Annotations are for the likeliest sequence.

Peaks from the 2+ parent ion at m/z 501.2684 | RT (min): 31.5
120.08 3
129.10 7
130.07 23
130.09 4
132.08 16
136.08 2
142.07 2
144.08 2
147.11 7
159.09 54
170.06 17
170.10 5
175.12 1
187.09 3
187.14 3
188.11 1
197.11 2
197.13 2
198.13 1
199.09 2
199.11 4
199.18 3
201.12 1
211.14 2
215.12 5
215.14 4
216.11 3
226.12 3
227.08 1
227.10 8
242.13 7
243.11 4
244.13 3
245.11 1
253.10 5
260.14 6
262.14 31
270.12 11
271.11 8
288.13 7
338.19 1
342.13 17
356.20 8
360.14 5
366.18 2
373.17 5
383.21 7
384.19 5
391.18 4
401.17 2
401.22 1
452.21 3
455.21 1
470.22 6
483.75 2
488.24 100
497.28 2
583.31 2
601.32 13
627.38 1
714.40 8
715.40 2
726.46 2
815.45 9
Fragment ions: 147.11: y(1); 262.14: y(2); 391.18: y(3); 488.24: y(4); 601.32: y(5); 714.40: y(6); 815.45: y(7); 288.13: b(2); 401.22: b(3); 129.10: y(1)-H2O; 130.09: y(1)-NH3; 244.13: y(2)-H2O; 245.11: y(2)-NH3; 373.17: y(3)-H2O; 470.22: y(4)-H2O; 583.31: y(5)-H2O; 270.12: b(2)-H2O; 383.21: b(3)-H2O; 260.14: a(2); 187.14: int TL-CO; 197.13: int TL-H2O; 199.11: int PE-CO; 211.14: int IP; 215.14: int TL; 227.10: int PE; 342.13: int PED; 455.21: int IPED; 159.09: imm W
Candidate: WTLIPEDK
Est. probability: 0.99
Molecular formula: C47H72N10O14; Precursor mass error: -0.7 ppm; Backbone bonds with an ion: 7 of 7; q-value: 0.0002; Protein match: Large ribosomal subunit protein uL15 (RPL28, P02406); Protein's organism: Saccharomyces cerevisiae; Observed mass: 1000.522 Da; Peptide ends: one end was not made by the enzyme; Order not shown by the fragments: none

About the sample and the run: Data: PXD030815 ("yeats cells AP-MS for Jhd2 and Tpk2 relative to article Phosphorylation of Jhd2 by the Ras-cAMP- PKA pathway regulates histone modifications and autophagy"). The sample originates from Saccharomyces cerevisiae. The digest was prepared with trypsin. Recorded with HCD fragmentation (instrument: Q Exactive HF).